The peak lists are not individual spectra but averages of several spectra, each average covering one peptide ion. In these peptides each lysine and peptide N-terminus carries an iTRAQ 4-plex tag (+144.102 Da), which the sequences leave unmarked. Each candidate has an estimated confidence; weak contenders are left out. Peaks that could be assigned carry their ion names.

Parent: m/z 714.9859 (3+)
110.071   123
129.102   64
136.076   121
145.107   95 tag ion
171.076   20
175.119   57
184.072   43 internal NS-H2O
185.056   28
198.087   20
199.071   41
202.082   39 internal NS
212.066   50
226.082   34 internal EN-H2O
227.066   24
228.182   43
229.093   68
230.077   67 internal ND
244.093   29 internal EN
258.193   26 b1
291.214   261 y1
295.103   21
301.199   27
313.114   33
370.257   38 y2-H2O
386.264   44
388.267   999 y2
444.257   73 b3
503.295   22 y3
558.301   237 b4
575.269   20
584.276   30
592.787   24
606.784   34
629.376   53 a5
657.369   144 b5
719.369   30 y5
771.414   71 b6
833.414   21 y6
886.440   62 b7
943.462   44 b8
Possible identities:
1. LGENVNDGAS[Phospho]ENSEDPK (firm)
Elemental formula: C78[13C]6H136N23[15N]2O38P; Theoretical neutral mass: 2141.9358 Da

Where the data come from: The sample was sourced from Plasmodium falciparum. The method of fragmentation was HCD.